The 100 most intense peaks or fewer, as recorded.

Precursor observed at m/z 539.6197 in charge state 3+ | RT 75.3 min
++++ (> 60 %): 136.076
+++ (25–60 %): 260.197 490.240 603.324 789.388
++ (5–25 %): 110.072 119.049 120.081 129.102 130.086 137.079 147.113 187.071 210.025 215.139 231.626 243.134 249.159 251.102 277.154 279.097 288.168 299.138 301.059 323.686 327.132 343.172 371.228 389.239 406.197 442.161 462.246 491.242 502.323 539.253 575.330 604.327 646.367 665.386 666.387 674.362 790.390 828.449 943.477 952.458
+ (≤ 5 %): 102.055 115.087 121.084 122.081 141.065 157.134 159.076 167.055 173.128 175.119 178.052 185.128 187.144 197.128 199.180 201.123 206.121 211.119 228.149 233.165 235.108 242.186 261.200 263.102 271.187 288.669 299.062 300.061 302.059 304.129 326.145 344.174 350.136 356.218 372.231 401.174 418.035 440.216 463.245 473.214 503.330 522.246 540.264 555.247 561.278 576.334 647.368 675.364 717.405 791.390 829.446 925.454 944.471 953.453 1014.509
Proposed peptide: ARDFLADYYLELK (confidence 90%)
Mass error: +7.8 ppm; Matched intensity: 82%; Precursor neutral mass: 1615.837 Da
Peak annotations: 102.055 (immonium E), 120.081 (immonium F), 121.084 (immonium F isotope), 129.102 (y1-H2O), 130.086 (y1-NH3), 136.076 (immonium Y), 137.079 (immonium Y isotope), 147.113 (y1), 157.134 (internal-LA-CO), 159.076 (internal-AD-CO), 185.128 (internal-LA), 187.071 (internal-AD), 211.119 (b2-NH3), 215.139 (internal-LE-CO), 228.149 (b2), 235.108 (internal-DF-CO), 242.186 (y2-H2O), 243.134 (internal-LE), 249.159 (internal-YL-CO), 251.102 (internal-DY-CO), 260.197 (y2), 261.200 (y2 isotope), 263.102 (internal-DF), 277.154 (internal-YL), 279.097 (internal-DY), 299.138 (internal-YY-CO), 326.145 (b3-NH3), 327.132 (internal-YY), 343.172 (b3), 344.174 (b3 isotope), 350.136 (internal-ADY), 356.218 (internal-LEL), 371.228 (y3-H2O), 372.231 (y3-H2O isotope), 389.239 (y3), 406.197 (internal-YLE), 440.216 (internal-YYL), 442.161 (internal-DYY), 462.246 (a4), 463.245 (a4 isotope), 473.214 (b4-NH3), 490.240 (b4), 491.242 (b4 isotope), 502.323 (y4), 503.330 (y4 isotope), 555.247 (internal-DYYL), 575.330 (a5), 576.334 (a5 isotope), 603.324 (b5), 604.327 (b5 isotope), 646.367 (a6), 647.368 (a6 isotope), 665.386 (y5), 666.387 (y5 isotope), 674.362 (b6), 675.364 (b6 isotope), 789.388 (b7), 790.390 (b7 isotope), 791.390 (b7 2nd isotope), 828.449 (y6), 829.446 (y6 isotope), 943.477 (y7), 952.458 (b8), 953.453 (b8 isotope), 1014.509 (y8)

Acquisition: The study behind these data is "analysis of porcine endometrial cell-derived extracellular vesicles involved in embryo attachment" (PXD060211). Derived from Sus scrofa domesticus. Recorded for this sample: strain: primary endometrial cells; material: extracellular vesicles from cell culture medium; medium: DMEM without fetal bovine serum. The digestion used trypsin. Data were collected on Q Exactive.